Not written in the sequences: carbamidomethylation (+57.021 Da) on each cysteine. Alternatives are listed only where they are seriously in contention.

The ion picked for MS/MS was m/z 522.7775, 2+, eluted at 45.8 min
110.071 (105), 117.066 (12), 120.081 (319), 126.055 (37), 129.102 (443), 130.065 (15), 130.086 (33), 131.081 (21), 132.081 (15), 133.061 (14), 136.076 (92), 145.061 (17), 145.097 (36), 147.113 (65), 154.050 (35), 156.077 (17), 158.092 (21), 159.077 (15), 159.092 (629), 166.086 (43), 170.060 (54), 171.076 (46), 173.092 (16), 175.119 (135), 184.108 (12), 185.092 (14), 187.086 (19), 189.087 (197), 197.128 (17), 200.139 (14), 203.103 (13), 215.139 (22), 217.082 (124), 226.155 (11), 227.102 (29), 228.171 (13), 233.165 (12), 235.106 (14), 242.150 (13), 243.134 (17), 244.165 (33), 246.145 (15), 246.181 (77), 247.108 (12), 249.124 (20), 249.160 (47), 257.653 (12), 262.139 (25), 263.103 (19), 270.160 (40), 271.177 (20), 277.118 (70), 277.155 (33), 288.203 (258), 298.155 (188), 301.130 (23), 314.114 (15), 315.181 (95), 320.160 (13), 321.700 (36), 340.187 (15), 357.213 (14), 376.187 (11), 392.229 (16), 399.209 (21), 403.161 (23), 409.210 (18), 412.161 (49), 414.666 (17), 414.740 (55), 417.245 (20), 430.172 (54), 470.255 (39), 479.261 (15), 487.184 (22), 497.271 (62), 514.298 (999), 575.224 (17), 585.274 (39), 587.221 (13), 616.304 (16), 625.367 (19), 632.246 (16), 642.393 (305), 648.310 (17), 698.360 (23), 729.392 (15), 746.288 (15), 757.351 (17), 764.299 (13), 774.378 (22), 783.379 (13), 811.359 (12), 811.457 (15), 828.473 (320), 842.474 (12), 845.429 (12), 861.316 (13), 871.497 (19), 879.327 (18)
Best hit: SEWKPEIR, probability 0.99
Mods: none
Precursor error: +0.4 ppm
Share of listed intensity explained: 56%
Backbone bonds with an ion: 7 of 7
Observed mass: 1043.540 Da
Termini: one end was not made by the enzyme
Stretches of unproven order: none
Fragment assignments:
* 158.09 = y1-17
* 159.09 = imm. W
* 175.12 = y1
* 189.09 = a2
* 215.14 = internal-EI-28
* 217.08 = b2
* 226.16 = internal-KP
* 227.10 = internal-PE
* 243.13 = internal-EI
* 257.65 = y4^2
* 271.18 = y2-17
* 288.20 = y2
* 315.18 = internal-WK
* 321.70 = y5^2
* 340.19 = internal-PEI
* 403.16 = b3
* 414.74 = y6^2
* 417.25 = y3
* 470.26 = y7-18^2
* 479.26 = y7^2
* 497.27 = y4-17
* 514.30 = y4
* 625.37 = y5-17
* 642.39 = y5
* 757.35 = b6
* 828.47 = y6

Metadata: Sample species: Bos taurus. Limited proteolysis coupled to mass spectrometry (LiP-MS) was used to map structural changes in the rod cyclic nucleotide-gated channel when it binds calmodulin, directly in native bovine rod outer segment membranes. Membrane suspensions were incubated with increasing amounts of calmodulin (0-3 ug) and briefly digested with proteinase K (LiP), or mock-treated with water as trypsin-only controls, in quadruplicates. Recorded for this sample: material: rod outer segment membranes. Peptides were generated by digestion with trypsin. Setup: Orbitrap Exploris 480, HCD.